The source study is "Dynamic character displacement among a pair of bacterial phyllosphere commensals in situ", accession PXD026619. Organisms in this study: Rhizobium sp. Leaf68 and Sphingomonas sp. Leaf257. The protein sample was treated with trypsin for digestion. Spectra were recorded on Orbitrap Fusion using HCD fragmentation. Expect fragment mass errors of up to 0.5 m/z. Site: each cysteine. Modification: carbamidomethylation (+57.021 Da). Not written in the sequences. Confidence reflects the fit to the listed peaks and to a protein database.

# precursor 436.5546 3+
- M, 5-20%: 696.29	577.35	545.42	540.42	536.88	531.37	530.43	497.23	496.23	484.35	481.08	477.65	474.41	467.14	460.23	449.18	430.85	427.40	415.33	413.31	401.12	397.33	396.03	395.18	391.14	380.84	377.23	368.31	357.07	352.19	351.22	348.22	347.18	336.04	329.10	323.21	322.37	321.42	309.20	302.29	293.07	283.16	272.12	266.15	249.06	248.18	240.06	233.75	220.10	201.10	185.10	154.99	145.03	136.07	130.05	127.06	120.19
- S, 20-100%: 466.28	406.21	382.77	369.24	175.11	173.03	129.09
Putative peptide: AEQHFTQPPPR
Match confidence: high, 99%
Mods: none; Chemical formula: C58H86N18O17; Error: +0.1 ppm; Intensity explained: 39%; Observed mass: 1306.642 Da; Order not fixed by the main ion series: A1-E2, H4-Q7
Interpreted peaks:
- 466.28: y4
- 369.24: y3
- 175.11: y1
- 120.19: immonium F
- 233.75: b4++ or y4++
- 272.12: y2
- 201.10: b2
- 467.14: y4 M+1
- 185.10: y3++
- 352.19: y3-NH3
- 577.35: y5-NH3
- 449.18: b4-NH3 or y4-NH3
- 696.29: b6-H2O
- 329.10: b3
- 351.22: y3-H2O